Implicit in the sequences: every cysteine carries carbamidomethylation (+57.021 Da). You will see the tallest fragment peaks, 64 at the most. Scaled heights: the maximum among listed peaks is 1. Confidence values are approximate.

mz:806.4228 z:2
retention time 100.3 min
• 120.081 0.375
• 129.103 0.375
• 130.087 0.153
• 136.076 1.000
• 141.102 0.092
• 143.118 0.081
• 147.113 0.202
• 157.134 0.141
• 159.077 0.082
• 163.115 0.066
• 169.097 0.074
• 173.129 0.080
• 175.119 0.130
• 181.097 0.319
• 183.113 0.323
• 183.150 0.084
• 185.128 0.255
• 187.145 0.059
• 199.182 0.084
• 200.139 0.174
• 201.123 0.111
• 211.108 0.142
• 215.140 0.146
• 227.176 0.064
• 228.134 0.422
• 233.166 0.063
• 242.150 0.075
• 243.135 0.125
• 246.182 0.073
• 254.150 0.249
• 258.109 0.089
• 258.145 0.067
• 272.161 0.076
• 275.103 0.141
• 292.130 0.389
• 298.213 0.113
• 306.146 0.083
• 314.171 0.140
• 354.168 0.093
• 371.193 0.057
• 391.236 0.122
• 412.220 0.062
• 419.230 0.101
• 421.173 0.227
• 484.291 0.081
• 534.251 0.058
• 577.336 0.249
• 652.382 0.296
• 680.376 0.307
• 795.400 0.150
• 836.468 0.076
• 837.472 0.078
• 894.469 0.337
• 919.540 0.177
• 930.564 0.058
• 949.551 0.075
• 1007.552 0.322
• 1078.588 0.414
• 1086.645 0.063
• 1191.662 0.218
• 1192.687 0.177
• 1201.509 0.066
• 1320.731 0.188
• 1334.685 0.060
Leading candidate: YQELAIVDTYALGR
Estimated probability: 0.99
Lower-ranked matches: none
Calculated monoisotopic mass: 1610.8304 Da
Mass error: +0.4 ppm
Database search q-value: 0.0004
Observed mass: 1610.831 Da
Stretches of unproven order: Y1-Q2, T9-G13
Explained peaks:
136.076	imm Y
175.119	y1
242.150	internal ALG
275.103	b2-NH3
292.130	b2
298.213	internal LAI
314.171	internal ELA
371.193	internal QEL
421.173	b3
534.251	b4
680.376	y6
795.400	y7
894.469	y8
1007.552	y9
1078.588	y10

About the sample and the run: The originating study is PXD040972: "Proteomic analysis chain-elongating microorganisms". Sample conditions: organism: Clostridium kluyveri-dominated enrichment culture; material: cell pellet; medium: mineral medium. Cleaved with trypsin. Precursors were fragmented using HCD; instrument: Q Exactive.